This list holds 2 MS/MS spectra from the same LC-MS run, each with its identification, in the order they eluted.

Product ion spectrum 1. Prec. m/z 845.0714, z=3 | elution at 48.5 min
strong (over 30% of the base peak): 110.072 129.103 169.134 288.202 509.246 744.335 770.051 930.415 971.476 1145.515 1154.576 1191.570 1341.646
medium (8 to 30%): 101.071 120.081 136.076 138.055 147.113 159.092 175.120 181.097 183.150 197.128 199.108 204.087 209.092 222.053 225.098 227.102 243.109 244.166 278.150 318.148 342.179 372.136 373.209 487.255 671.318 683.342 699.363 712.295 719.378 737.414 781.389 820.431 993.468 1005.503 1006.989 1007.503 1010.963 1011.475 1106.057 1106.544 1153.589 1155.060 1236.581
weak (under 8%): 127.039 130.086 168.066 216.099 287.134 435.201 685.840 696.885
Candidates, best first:
  HSVGQPLTGQGEPVSQWPC[Carbamidomethyl]NPEK with an M+1 precursor	0.90
Share of listed intensity explained: 55%
Bond coverage: 12 of 22
Observed mass: 2532.192 Da (M+1 peak)
Annotation:
147.11,y1
373.21,y3
487.26,y4
744.34,y6
930.42,y7
1145.52,y9
1341.65,y11
671.32,y11 2+
225.10,b2
509.25,b5
719.38,b7
820.43,b8
1005.50,b10
1191.57,b12
129.10,y1-H2O
130.09,y1-NH3
685.84,b14-NH3 2+
169.13,internal PV-CO
197.13,internal PV
199.11,internal EP-CO
209.09,internal EP-H2O
216.10,internal SQ
227.10,internal EP
243.11,internal GQG
287.13,internal TGQ
372.14,internal PC[Carbamidomethyl]N
101.07,immonium Q
110.07,immonium H
159.09,immonium W

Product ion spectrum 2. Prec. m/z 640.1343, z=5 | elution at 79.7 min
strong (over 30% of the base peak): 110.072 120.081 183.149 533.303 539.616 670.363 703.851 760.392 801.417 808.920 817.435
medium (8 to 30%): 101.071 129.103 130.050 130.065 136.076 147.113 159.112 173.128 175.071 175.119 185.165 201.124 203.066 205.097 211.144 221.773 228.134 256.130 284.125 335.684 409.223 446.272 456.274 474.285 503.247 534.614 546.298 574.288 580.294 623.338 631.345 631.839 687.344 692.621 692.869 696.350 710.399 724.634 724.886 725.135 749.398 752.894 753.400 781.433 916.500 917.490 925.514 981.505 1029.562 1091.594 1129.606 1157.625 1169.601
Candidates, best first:
  N[Deamidated]SVQSSERPLFLVHPIEGSTTVFHSLASR	0.90
Share of listed intensity explained: 48%
Bond coverage: 10 of 28
Observed mass: 3195.635 Da
Annotation:
175.12,y1
446.27,y4
533.30,y5
670.36,y6
335.68,y6 2+
817.44,y7
409.22,y7 2+
916.50,y8
696.35,y13 2+
752.89,y14 2+
801.42,y15 2+
534.61,y15 3+
203.07,b2
687.34,y13-H2O 2+
284.13,b3-H2O
175.07,a2
173.13,internal TV-CO
183.15,internal PL-CO
201.12,internal TV
211.14,internal PL
228.13,internal VQ
101.07,immonium Q
110.07,immonium H
120.08,immonium F
753.40,y14 2+ M+1

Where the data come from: Species: Homo sapiens. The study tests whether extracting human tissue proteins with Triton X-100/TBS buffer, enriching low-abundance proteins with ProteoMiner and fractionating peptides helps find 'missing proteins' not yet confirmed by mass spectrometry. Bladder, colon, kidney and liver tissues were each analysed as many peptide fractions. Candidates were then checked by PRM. Sample conditions: material: liver tissue; method: LC-MS/MS, Q Exactive HF. Fragmented using HCD.